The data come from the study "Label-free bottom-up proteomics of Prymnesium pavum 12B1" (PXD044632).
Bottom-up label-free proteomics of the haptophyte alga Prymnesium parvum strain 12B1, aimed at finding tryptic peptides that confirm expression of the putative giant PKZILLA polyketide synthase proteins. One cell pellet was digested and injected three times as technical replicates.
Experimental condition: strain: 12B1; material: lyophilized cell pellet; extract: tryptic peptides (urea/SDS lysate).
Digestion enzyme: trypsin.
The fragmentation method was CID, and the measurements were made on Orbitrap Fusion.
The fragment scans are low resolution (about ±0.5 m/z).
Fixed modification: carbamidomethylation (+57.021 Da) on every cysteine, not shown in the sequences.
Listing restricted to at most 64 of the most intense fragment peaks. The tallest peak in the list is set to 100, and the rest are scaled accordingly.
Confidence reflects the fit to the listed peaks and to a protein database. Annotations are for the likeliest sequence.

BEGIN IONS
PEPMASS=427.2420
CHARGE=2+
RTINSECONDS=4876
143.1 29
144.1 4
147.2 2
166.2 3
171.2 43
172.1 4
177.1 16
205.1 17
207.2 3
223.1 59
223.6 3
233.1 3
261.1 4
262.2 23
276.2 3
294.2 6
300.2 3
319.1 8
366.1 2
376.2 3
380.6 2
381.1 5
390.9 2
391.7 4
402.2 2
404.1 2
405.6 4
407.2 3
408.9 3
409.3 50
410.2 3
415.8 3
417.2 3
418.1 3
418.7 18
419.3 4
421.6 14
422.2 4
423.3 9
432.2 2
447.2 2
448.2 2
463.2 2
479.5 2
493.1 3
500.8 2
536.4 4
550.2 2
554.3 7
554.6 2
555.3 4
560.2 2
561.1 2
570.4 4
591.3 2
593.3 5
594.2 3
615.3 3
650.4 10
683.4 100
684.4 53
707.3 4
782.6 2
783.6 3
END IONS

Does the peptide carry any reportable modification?
The answer is no.

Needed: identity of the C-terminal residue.
Residue: lysine (K).

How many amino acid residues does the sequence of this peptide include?
It has 7 residues.

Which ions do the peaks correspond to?
ion	m/z
a2	143.1
y1	147.2
b2	171.2
y2-H2O	276.2
y2	294.2
b3	300.2
y3	407.2
b4	447.2
y4	554.3
y5	683.4
y5+i	684.4
b6	707.3

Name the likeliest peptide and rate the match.
- AVEFIFK [almost certain]

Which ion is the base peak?
The signal at m/z 683.4 corresponds to y5, namely the last 5 residues (EFIFK), charge 1+.

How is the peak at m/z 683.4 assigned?
The signal at m/z 683.4 corresponds to y5, namely the last 5 residues (EFIFK), charge 1+.

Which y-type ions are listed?
y1, y2, y3, y4 and y5.

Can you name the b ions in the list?
b2, b3, b4 and b6.